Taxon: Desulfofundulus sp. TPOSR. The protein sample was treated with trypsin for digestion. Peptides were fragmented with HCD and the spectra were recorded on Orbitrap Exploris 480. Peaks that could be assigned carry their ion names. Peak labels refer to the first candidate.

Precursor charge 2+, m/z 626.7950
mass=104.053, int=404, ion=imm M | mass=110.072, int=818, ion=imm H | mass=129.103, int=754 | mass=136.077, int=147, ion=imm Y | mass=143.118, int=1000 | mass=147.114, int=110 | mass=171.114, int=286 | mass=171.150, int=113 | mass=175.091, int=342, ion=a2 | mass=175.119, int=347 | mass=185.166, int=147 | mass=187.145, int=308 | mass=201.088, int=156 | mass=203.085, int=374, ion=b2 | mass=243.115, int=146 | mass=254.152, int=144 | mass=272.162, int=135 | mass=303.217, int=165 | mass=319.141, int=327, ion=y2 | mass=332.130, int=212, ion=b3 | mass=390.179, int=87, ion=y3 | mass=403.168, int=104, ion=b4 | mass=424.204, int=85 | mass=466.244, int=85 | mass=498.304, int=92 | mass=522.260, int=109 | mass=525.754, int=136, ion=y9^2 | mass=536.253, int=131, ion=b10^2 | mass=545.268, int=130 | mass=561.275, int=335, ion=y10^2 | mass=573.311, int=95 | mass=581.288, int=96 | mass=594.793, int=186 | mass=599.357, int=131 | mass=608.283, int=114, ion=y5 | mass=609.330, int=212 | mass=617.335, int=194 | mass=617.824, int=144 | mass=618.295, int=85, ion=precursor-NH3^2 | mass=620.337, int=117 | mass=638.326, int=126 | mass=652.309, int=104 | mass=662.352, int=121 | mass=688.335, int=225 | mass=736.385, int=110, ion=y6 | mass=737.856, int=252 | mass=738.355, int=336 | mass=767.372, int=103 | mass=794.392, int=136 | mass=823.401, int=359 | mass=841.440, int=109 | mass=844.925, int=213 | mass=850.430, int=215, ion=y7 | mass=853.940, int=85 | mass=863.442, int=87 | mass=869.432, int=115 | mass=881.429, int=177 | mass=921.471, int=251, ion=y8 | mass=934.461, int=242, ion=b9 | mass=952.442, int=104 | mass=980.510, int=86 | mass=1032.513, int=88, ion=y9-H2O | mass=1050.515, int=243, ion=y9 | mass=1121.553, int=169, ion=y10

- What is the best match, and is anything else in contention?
  MAEANKAFAHY (99%)

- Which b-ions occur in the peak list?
  b2, b3, b4, b9 and b10.

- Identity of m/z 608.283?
  The ion y5 accounts for m/z 608.283: the last 5 residues (AFAHY), charge 1+.

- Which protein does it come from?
  Small ribosomal subunit protein uS7 (rpsG, A0A6N7ILQ7, Desulfofundulus thermobenzoicus), residues 144 to 154; number of other genes with the same peptide: 1.